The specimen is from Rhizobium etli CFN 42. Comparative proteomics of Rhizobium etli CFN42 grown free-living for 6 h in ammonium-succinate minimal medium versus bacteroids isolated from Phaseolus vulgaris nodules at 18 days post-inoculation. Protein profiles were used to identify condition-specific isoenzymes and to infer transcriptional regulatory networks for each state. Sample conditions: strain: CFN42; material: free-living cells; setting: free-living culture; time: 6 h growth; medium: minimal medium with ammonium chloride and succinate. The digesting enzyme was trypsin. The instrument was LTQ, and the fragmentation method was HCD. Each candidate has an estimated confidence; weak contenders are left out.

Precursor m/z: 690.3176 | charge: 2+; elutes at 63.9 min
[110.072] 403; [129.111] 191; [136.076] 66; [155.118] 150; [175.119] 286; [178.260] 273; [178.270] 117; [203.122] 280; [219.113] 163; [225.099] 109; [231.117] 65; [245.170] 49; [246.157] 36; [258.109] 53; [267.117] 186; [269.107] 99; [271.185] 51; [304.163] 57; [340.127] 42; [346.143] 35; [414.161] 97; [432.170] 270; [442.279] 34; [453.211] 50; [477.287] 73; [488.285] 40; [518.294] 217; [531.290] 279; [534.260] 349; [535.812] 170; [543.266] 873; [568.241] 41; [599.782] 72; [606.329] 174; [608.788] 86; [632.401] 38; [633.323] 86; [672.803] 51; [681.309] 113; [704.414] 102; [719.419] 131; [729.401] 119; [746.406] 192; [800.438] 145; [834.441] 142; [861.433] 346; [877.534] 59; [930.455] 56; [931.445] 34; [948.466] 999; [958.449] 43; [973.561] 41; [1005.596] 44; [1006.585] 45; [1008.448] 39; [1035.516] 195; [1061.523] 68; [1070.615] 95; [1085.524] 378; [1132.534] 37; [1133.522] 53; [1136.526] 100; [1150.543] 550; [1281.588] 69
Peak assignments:
175.119  y1 +R
304.163  y2 +E
518.294  y4 +TL
633.323  y5 +D
746.406  y6 +I
861.433  y7 +D
948.466  y8 +S
1085.524  y9 +H
543.266  y9++
608.788  y10++ +M
432.170  b3 +YMH
930.455  y8-H2O
931.445  y8-NH3
534.260  y9-H2O++
599.782  y10-H2O++
414.161  b3-H2O
267.117  a2
681.309  prec-H2O++
225.099  internal HS
269.107  internal MH
340.127  internal HSD
453.211  internal HSDI
110.072  H immonium
136.076  Y immonium
Call: YMHSDIDTLER
How sure: very strong, 99%
Formula: C58H90N16O21S
Explained intensity: 55%
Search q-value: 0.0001
Taxon: Rhizobium etli
Residues the ladder does not order: T8-L9